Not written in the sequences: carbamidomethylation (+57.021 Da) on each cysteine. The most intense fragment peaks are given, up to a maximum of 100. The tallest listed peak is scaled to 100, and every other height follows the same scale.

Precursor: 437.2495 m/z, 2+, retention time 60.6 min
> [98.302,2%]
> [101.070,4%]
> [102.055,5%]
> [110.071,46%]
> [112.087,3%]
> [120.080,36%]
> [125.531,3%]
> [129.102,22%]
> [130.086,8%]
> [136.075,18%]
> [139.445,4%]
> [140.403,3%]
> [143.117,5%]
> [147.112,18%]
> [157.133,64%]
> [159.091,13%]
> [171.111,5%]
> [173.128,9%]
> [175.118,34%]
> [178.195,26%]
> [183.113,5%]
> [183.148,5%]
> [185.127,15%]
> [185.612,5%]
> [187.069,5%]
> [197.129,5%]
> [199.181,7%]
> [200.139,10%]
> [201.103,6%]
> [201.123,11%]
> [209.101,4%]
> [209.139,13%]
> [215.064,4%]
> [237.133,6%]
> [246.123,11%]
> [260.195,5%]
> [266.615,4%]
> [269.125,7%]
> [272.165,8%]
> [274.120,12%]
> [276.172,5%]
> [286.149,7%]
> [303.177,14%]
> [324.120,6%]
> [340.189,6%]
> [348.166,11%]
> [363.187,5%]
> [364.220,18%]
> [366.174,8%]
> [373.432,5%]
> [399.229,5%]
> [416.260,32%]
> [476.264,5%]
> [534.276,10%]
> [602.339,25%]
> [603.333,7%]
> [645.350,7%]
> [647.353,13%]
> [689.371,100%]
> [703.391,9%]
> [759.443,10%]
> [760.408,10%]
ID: ALSWLQR (confident, 98%)
Calculated mass: 872.4868 Da
Error: -2.7 ppm
Cleavages seen: 5 of 6
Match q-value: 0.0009
Protein: Transmembrane protein 179B (TMEM179B, Q7Z7N9)
Position in protein: 2-8
Precursor neutral mass: 872.484 Da
Residues the ladder does not order: A1-L2
Fragment ions:
175.118: y1
303.177: y2
416.260: y3
602.339: y4
689.371: y5
185.127: b2
286.149: y2-17
157.133: a2
101.070: imm Q
112.087: imm R-17
159.091: imm W

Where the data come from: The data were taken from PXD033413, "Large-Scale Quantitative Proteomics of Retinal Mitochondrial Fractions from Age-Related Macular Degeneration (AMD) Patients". Sample organism: Homo sapiens. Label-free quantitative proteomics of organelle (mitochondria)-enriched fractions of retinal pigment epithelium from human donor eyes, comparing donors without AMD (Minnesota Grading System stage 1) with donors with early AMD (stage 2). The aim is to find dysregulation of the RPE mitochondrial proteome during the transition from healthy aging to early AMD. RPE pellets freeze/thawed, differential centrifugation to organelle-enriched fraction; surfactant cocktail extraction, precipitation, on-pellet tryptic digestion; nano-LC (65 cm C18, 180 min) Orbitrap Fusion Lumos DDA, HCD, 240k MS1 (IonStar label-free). Sample conditions: material: retinal pigment epithelium, organelle-enriched fraction; clinical group: early AMD (Minnesota Grading System stage 2). Protease: trypsin. Data acquired on Orbitrap Fusion Lumos.